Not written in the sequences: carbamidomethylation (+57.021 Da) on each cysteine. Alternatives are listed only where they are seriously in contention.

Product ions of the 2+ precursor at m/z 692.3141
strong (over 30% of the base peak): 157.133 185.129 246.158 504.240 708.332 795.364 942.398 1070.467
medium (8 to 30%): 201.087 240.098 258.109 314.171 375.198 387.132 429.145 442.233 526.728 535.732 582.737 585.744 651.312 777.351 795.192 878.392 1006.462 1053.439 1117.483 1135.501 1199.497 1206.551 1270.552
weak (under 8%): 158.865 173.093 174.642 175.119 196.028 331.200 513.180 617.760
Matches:
  IAEQM(+15.99)SGFEEAR, probability 99%
Elemental formula: C57H90N16O22S | Calculated mass: 1382.6136 Da | Precursor error: +0.0 ppm | Share of listed intensity explained: 82% | Bond coverage: 11 of 11 | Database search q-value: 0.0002 | Protein: Phosphomannomutase (RvY_14488-1, A0A1D1VRH8) | Measured neutral mass: 1382.614 Da | Stretches of unproven order: none
Identified fragments:
175.12	y1
246.16	y2
375.20	y3
504.24	y4
651.31	y5
708.33	y6
795.36	y7
942.40	y8
1070.47	y9
535.73	y9(2+)
1199.50	y10
1270.55	y11
185.13	b2
314.17	b3
442.23	b4
777.35	y7-H2O
1006.46	y9-CH4SO
1053.44	y9-NH3
526.73	y9-H2O(2+)
1135.50	y10-CH4SO
157.13	a2
173.09	AE-CO internal
201.09	AE internal
240.10	EQ-H2O internal
258.11	EQ internal

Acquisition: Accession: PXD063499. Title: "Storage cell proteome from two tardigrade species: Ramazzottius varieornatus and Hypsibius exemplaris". Species listed for the study: Ramazzottius varieornatus and Hypsibius exemplaris. Sample details: material: storage cells; treatment: starved 48 h. Protease: trypsin. How were the spectra acquired? On Orbitrap Exploris 480, using HCD.